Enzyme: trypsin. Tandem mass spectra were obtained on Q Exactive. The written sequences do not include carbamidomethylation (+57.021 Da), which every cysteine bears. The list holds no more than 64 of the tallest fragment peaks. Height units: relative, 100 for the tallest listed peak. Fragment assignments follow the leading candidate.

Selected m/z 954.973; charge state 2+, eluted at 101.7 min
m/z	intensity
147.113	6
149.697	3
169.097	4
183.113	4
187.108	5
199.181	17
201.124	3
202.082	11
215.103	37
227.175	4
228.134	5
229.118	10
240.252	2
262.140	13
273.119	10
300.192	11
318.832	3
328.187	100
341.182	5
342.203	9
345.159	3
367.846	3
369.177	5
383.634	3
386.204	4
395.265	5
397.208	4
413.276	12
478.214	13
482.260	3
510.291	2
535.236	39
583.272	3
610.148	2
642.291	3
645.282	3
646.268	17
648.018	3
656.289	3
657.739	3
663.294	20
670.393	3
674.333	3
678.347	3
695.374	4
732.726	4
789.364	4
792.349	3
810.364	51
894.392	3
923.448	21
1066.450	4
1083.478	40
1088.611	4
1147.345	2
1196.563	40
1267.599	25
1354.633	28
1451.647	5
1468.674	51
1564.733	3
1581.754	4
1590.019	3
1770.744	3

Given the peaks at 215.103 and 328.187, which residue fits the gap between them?
Gap of 113.084 observed, consistent with residue mass 113.084 for leucine or isoleucine (L/I).

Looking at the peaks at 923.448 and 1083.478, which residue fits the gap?
Difference 160.030, in line with cysteine (C) with carbamidomethylation (residue mass 160.031).

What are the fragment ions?
328.187 is b3, 1468.674 is y13, 810.364 is y7, 1083.478 is y9, 1196.563 is y10, 535.236 is y5, 215.103 is b2, 1354.633 is y12, 1267.599 is y11, 923.448 is y8, 663.294 is y6, 646.268 is y6-NH3, 199.181 is int(LI-CO), 262.140 is y2, 478.214 is y4, 300.192 is a3, 202.082 is int(NS), 229.118 is int(DL), 273.119 is int(NSA), 342.203 is int(DLI), 147.113 is y1, 228.134 is int(IN), 187.108 is a2, 1451.647 is y13-NH3, 695.374 is b7-H2O, 1581.754 is y14, 386.204 is int(INSA), 227.175 is int(LI), 1066.450 is y9-NH3, 201.124 is int(DL-CO), 792.349 is y7-H2O, 645.282 is y6-H2O, 1564.733 is y14-NH3, 345.159 is int(ALC)

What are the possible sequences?
VDLINSALCIFQGSEDK, probability 0.99

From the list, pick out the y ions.
y1, y2, y4, y5, y6, y7, y8, y9, y10, y11, y12, y13 and y14.

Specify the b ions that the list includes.
b2 and b3.

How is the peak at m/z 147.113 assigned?
m/z 147.113 is due to y1, that is, the last residue (K), charge 1+.